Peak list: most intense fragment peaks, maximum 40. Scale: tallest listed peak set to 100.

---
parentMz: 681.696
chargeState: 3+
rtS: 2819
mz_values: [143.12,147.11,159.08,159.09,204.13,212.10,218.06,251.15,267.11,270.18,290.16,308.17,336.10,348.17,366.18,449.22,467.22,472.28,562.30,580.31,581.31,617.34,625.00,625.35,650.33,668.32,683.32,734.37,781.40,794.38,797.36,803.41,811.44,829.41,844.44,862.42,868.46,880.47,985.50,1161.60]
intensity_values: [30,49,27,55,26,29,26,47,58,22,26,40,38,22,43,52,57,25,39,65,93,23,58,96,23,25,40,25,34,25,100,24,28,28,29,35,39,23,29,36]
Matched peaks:
mz,ion
147.11,y1 +K
625.35,y9++
811.44,y13++
868.46,y14++ +N
625.00,y15+++ +H
308.17,b3 +GIH
794.38,b8
650.33,b11++ +YRW
290.16,b3-H2O
143.12,a2
159.09,imm W
Top hit: GIHNSIGDYRWQLDKIK
Chance of being right: 90%
Modifications: none
Chemical formula: C92H143N27O26
Calculated monoisotopic mass: 2042.0698 Da
Share of listed intensity explained: 29%
Bond coverage: 6 of 16
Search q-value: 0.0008
Taxon: Homo sapiens
Measured neutral mass: 2042.066 Da
Residues whose order the peaks leave open: G1-I2, S5-D8, Y9-W11, Q12-I16
Probable co-eluting peptide: LCSAHGVLVPGGFGVRGTEGK/3 at m/z 681.03, with y2 204.13, b7 668.32, b8 781.40, b9 880.47, y12 1161.60

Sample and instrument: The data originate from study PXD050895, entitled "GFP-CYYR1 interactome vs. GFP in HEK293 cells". Organism: Homo sapiens. Sample details: strain: HEK293; material: cell lysate; extract: GFP-Trap affinity pull-down. Enzymatic digestion was performed using trypsin. For these measurements the instrument was Q Exactive HF-X and fragmentation was done by HCD.